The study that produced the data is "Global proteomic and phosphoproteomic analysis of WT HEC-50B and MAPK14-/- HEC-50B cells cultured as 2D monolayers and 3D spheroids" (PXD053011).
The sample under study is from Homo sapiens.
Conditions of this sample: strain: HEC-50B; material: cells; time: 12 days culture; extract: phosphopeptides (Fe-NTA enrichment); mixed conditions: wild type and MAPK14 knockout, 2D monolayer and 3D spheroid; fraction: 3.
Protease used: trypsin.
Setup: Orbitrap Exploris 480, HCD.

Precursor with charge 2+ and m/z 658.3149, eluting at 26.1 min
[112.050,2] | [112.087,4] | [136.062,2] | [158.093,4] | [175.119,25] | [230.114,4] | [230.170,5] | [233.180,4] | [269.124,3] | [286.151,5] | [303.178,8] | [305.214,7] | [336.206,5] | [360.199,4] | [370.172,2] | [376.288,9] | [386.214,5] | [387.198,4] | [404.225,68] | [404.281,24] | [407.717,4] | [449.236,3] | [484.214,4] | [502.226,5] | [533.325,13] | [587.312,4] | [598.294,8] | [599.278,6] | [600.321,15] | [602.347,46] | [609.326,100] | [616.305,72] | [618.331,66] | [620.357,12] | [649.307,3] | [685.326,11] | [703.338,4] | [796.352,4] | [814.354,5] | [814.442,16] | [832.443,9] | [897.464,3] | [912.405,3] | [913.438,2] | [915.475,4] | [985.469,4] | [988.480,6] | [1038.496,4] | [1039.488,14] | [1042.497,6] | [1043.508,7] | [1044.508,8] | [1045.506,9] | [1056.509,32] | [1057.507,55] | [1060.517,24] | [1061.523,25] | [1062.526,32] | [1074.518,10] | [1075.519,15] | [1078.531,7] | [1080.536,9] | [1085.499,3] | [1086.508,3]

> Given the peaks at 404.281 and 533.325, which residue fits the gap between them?
The interval measures 129.044 and matches glutamate (E), residue mass 129.043.

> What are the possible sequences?
[TMTpro]-VES[Phospho]PDTQR
Match confidence: 0.99

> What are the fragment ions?
m/z 112.087: immonium R-NH3
m/z 158.093: y1-NH3
m/z 175.119: y1
m/z 230.114: internal TQ
m/z 286.151: y2-NH3
m/z 303.178: y2
m/z 305.214: intact tag
m/z 376.288: a1
m/z 386.214: y3-H2O
m/z 387.198: y3-NH3
m/z 404.225: y3
m/z 404.281: b1
m/z 502.226: y4-NH3
m/z 533.325: b2
m/z 598.294: y5-H2O
m/z 599.278: y5-NH3
m/z 602.347: b3-H3PO4
m/z 609.326: prec-H3PO4++
m/z 616.305: y5
m/z 649.307: prec-H2O++
m/z 685.326: y6-H3PO4
m/z 912.405: b5
m/z 915.475: b6-H3PO4